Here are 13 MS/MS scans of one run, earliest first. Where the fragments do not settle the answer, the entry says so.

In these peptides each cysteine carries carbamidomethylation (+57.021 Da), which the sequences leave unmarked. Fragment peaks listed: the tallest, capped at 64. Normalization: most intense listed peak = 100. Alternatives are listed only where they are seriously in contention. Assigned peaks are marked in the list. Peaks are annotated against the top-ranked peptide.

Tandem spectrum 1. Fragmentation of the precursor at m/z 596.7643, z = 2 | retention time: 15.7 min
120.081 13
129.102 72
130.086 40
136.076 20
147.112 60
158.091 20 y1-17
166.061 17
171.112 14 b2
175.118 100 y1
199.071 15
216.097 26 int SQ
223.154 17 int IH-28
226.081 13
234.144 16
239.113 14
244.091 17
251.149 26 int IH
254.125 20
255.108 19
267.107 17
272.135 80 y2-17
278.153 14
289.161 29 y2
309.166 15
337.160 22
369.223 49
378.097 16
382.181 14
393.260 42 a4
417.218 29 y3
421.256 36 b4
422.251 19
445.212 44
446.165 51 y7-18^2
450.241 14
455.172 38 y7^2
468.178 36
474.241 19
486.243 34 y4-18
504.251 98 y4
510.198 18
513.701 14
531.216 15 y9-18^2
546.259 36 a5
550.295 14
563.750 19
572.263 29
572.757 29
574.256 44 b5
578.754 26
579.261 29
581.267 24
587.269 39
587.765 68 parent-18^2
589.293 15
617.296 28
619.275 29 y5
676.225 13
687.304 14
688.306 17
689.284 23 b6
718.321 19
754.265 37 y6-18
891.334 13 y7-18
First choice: LGIHEDSQNR and an aluminium ion in place of three protons (+23.958 Da), position not fixed by the fragments (fairly high, 90%)
Taxon: Mus musculus

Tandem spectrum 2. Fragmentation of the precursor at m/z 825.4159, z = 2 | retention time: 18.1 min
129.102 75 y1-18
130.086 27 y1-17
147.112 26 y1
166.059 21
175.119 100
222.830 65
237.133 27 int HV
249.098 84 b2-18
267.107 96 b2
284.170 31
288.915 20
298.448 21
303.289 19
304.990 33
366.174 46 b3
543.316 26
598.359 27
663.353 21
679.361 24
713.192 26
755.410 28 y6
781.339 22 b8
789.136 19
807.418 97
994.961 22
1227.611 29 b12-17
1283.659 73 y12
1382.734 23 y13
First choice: EHVGPSSSLPPREEK at M+1 (fairly high, 90%)
Molecular formula: C70H113N21O25 | Cleavages seen: 5 of 14 | Taxon: Mus musculus | Residues whose order the peaks leave open: E1-H2, G4-S8, P10-E14

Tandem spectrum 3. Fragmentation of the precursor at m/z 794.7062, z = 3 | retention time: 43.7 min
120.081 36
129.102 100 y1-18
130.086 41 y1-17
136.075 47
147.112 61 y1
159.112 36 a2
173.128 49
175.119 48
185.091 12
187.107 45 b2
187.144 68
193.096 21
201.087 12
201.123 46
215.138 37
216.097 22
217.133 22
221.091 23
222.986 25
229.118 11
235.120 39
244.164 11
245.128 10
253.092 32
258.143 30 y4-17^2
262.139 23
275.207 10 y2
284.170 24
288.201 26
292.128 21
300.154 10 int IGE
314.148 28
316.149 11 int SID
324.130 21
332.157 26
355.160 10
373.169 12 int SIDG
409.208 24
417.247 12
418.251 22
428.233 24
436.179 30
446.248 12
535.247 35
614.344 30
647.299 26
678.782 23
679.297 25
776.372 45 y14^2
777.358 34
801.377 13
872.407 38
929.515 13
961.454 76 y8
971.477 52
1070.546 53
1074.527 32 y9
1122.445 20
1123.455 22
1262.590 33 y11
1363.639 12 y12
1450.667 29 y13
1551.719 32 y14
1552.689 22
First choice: VSIDGSDGVTSTGMIGENEQEKK at M+1 (fairly high, 90%)
Molecular formula: C96H161N27O41S | Cleavages seen: 9 of 22 | Taxon: Mus musculus | Residues whose order the peaks leave open: V1-S2, I3-V9, G13-M14, G16-E21

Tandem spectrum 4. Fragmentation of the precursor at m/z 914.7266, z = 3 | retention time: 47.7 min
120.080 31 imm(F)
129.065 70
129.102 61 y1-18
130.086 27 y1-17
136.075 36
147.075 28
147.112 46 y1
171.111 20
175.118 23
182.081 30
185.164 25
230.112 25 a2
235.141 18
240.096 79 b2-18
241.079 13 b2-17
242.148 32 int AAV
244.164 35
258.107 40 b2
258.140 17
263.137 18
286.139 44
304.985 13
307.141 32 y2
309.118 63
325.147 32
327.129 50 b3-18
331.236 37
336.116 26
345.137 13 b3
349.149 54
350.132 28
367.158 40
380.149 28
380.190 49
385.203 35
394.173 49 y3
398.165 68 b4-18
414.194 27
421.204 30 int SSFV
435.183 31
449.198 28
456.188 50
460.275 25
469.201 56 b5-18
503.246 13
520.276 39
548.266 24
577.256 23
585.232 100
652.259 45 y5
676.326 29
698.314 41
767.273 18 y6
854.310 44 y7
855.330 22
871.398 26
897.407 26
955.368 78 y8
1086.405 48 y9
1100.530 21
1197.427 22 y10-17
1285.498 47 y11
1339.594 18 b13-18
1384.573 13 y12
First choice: EQSAAVANQHSSFVAQMTSDEESCK at M+1 (high, 99%)
Molecular formula: C110H173N33O45S2 | Cleavages seen: 12 of 24 | Taxon: Mus musculus | Residues whose order the peaks leave open: E1-Q2, A4-F13, A15-Q16

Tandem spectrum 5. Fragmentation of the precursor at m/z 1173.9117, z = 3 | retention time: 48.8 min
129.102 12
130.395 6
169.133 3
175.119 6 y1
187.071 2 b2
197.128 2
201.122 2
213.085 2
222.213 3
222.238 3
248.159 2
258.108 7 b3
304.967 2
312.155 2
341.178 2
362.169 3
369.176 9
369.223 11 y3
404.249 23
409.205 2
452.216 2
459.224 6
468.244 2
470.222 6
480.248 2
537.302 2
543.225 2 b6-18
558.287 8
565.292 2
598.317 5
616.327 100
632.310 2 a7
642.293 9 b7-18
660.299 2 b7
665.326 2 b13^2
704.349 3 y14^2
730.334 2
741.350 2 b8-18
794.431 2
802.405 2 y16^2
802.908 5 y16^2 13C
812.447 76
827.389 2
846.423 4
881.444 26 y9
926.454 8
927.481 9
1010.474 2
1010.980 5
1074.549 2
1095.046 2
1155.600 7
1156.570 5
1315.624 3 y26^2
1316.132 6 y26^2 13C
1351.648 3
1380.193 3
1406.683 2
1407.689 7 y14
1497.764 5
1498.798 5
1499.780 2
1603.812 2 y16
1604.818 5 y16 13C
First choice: GEAMATVVKPEESPAEVTSPVGPEKDPGSAAEPPR at M+3 (fairly high, 90%)
Molecular formula: C150H242N40O55S | Cleavages seen: 10 of 34 | Taxon: Mus musculus | Residues whose order the peaks leave open: G1-E2, M4-V7, V8-K9, P10-S13, P14-S19, P20-V21, G22-D26, P27-E32

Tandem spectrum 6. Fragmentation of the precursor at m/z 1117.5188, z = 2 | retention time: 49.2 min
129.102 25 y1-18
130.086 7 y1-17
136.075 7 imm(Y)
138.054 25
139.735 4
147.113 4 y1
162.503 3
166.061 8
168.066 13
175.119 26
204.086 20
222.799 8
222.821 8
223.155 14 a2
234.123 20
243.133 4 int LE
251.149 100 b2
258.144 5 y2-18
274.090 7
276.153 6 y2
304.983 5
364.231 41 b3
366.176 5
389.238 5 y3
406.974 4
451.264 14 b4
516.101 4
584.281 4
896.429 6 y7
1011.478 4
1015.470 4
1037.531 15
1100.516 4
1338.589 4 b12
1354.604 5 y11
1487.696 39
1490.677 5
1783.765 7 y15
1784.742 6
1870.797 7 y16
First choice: LHISPSNMTNQN(deam)TNEYLEK (medium, 80%) or LHISPSNMTN(deam)QNTNEYLEK (very low, 15%)
Same sequence; the site is what is uncertain.
Taxon: Mus musculus

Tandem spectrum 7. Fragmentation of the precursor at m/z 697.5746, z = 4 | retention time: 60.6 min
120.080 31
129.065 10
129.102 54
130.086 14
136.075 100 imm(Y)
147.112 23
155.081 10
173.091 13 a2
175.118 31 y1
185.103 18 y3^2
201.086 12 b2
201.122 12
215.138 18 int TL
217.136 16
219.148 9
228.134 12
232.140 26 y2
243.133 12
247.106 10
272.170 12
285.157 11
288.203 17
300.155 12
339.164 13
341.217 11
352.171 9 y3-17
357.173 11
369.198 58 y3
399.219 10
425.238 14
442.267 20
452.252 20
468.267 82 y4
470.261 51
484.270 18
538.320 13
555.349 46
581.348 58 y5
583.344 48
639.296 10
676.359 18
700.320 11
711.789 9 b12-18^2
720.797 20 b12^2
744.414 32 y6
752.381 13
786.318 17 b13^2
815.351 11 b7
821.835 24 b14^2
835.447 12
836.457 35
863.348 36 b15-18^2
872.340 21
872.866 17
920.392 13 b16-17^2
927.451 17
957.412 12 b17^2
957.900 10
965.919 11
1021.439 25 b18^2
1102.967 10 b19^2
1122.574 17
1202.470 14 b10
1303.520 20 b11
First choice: AEAREEEEEETHMATLGQYLVHGR at M+2 (high, 99%)
Molecular formula: C116H181N35O43S | Cleavages seen: 14 of 23 | Taxon: Mus musculus | Residues whose order the peaks leave open: A1-E2, A3-E7, T15-G17

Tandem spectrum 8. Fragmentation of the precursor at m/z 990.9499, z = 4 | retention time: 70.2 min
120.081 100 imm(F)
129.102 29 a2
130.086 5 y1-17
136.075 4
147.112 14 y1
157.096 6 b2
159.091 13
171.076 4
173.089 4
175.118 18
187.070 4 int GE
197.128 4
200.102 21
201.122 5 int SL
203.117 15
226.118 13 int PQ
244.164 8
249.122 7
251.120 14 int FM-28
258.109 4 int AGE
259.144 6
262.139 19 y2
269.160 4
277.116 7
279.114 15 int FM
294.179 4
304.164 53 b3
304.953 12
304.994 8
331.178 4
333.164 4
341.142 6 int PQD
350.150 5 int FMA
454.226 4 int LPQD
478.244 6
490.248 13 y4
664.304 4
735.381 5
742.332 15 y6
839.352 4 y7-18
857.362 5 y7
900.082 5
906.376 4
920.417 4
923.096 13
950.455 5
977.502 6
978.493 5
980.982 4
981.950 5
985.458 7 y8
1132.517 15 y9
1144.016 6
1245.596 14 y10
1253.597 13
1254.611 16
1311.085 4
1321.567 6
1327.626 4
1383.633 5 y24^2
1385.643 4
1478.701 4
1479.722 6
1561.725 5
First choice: GVFMAGEEDGSLPQDHSSESPQLDTVLFKDHDIDDK at M+2 (fairly high, 90%)
Molecular formula: C169H256N44O64S | Cleavages seen: 11 of 35 | Residues whose order the peaks leave open: G1-V2, M4-L12, P13-V26, H31-D32, I33-D34

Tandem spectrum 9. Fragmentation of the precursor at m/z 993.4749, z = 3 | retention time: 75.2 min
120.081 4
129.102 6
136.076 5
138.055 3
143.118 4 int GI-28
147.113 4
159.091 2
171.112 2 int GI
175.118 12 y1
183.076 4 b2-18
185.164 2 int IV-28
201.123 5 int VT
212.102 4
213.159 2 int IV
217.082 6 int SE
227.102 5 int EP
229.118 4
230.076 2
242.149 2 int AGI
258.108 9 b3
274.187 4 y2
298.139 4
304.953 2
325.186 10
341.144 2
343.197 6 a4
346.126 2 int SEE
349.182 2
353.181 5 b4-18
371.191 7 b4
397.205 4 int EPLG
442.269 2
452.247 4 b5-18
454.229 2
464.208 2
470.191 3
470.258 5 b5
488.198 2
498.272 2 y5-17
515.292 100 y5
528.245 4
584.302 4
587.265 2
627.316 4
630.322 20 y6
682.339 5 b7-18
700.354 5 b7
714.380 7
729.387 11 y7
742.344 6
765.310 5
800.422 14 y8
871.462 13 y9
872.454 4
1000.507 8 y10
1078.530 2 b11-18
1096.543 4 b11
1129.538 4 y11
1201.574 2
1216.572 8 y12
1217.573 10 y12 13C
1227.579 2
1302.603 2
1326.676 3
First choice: EAGIVTEPLGEM(ox)VDSSGASEEAAVDPGSVR at M+3 (fairly high, 90%)
Molecular formula: C122H199N33O51S | Cleavages seen: 15 of 29 | Taxon: Mus musculus | Residues whose order the peaks leave open: E1-G3, T6-E7, P8-E11, M12-A18, P26-S28

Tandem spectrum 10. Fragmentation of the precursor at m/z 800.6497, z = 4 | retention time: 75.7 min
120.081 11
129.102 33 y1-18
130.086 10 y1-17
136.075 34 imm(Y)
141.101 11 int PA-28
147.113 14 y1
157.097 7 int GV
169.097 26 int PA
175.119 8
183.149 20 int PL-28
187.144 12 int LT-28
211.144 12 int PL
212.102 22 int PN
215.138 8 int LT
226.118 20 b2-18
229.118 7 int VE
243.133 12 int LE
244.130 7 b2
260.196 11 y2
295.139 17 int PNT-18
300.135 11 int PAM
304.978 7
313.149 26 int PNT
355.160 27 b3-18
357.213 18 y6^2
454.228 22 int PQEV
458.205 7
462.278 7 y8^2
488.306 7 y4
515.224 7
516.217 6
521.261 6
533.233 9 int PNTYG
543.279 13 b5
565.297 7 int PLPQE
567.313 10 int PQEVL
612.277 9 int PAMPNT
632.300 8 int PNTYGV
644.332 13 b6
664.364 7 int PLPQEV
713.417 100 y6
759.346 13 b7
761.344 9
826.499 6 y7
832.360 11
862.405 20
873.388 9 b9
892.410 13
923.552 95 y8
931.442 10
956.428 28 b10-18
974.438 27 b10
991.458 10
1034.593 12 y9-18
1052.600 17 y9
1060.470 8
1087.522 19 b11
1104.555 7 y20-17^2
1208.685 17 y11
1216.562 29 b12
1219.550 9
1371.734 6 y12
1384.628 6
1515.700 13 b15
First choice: KDEGLTN(deam)GGTLEPAMPNTYGVEPLPQEVLK at M+1 (fairly high, 90%)
Molecular formula: C140H224N34O49S | Cleavages seen: 18 of 29 | Taxon: Mus musculus | Residues whose order the peaks leave open: K1-D2, E3-L5, P13-M15, P16-T18, G20-V21, P25-Q26, E27-V28

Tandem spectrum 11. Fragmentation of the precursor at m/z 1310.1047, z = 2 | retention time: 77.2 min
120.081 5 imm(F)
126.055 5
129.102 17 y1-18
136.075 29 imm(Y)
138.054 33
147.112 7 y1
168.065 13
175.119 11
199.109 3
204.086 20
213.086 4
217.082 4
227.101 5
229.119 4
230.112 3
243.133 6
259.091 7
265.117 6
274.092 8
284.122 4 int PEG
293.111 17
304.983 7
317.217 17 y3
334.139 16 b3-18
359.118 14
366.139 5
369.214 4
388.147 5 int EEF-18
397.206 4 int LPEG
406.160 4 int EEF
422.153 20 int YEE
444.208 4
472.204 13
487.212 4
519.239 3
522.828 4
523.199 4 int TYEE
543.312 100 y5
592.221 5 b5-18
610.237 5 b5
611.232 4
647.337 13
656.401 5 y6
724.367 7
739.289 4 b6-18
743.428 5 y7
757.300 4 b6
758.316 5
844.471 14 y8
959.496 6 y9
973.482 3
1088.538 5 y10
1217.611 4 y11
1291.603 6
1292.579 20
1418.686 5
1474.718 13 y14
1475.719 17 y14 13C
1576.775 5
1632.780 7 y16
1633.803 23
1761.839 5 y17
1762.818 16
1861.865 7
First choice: STYEEFVEGTGSLEEDTSLPEGLK at M+2 (high, 99%)
Molecular formula: C113H173N25O46 | Cleavages seen: 14 of 23 | Taxon: Mus musculus | Residues whose order the peaks leave open: S1-E5, G9-T10, G11-L13, P20-E21, G22-L23

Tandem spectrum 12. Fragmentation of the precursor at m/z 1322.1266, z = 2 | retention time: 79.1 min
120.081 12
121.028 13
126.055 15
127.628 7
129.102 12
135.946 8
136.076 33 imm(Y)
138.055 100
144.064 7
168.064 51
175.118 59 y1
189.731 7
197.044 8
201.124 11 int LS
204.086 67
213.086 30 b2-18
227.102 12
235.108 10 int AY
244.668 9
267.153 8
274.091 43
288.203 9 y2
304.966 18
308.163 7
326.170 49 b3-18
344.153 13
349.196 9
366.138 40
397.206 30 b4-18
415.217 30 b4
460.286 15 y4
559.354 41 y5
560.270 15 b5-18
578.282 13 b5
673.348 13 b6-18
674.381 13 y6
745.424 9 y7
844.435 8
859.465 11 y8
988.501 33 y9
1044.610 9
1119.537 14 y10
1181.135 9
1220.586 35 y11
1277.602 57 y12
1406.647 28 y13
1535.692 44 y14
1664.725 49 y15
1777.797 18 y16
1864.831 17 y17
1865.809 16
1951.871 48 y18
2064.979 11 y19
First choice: ETLAYLSSLEEEGTMENADVTALR at M+1 (high, 99%)
Molecular formula: C111H180N28O44S | Cleavages seen: 19 of 23 | Taxon: Mus musculus | Residues whose order the peaks leave open: E1-A4, T21-A22

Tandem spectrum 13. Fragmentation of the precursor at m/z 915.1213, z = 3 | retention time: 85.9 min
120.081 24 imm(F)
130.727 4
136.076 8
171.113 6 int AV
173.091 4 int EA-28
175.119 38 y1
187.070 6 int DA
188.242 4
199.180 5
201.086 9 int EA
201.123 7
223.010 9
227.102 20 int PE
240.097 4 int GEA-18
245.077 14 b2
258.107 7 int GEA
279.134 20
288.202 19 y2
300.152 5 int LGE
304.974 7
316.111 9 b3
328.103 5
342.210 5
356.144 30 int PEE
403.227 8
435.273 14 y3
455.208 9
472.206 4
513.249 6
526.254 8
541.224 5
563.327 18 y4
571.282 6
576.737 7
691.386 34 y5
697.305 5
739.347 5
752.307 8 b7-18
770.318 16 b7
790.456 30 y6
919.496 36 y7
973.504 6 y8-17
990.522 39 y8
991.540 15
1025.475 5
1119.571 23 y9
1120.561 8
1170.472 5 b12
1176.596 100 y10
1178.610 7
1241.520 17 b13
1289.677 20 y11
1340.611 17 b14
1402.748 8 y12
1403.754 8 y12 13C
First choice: EDAPEEVGGQSAAVLLGEAEVQQFLR at M+1 (high, 99%)
Molecular formula: C118H188N32O43 | Cleavages seen: 17 of 25 | Taxon: Mus musculus | Residues whose order the peaks leave open: E1-D2, P4-V7, G8-A12

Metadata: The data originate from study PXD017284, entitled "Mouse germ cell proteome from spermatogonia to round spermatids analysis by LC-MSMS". The analysed material came from Mus musculus. Protease used: trypsin. Fragmentation: HCD; instrument: Q Exactive HF.